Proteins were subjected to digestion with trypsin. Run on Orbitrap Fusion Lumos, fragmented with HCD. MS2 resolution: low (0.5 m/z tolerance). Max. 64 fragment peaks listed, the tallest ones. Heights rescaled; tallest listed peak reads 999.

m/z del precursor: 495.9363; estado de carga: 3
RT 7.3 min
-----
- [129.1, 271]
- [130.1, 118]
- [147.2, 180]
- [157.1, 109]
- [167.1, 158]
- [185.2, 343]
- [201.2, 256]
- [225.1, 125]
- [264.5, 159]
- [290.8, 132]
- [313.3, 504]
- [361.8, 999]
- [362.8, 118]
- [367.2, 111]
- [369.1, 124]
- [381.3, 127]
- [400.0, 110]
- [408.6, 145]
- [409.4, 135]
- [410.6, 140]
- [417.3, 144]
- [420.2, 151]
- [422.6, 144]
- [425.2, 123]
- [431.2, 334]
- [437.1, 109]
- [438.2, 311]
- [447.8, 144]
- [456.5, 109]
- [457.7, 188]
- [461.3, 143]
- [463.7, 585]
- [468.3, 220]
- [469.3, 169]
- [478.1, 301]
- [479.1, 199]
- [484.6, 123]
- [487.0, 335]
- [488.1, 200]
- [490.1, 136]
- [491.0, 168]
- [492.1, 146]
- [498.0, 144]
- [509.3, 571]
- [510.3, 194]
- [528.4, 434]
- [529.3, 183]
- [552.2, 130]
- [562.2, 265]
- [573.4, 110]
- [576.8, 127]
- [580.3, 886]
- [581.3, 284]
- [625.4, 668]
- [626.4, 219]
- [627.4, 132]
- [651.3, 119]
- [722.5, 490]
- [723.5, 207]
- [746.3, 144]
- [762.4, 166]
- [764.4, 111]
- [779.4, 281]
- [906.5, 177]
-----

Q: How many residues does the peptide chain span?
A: 16 residues in total.

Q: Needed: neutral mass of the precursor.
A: (m/z − 1.00728) × 3 = 1484.787 Da.

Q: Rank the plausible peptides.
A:
#1 HSAAAAAPSPPPAGRK, 99%

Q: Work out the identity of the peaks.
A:
y1-H2O 129.1
y1 147.2
b2 225.1
b7^2 290.8
y6^2 313.3
y7^2 361.8
b4 367.2
b5-H2O 420.2
y4 or b10^2 431.2
b5 438.2
precursor-H2O^3 490.1
b6 509.3
y5 528.4
y5 13C 529.3
b7 580.3
b7 13C 581.3
y6 625.4
y6 13C 626.4
y7 722.5
y7 13C 723.5
b9-H2O 746.3
b9 764.4
y9 906.5

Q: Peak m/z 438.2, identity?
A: What appears at m/z 438.2 is b5, namely the first 5 residues (HSAAA), charge 1+.

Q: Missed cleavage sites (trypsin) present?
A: The number of missed sites is 1: after R15.

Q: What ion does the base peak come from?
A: It is y7^2 at m/z 361.8: the last 7 residues (PPPAGRK), charge 2+.

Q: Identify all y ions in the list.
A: y1, y5, y6, y7 and y9.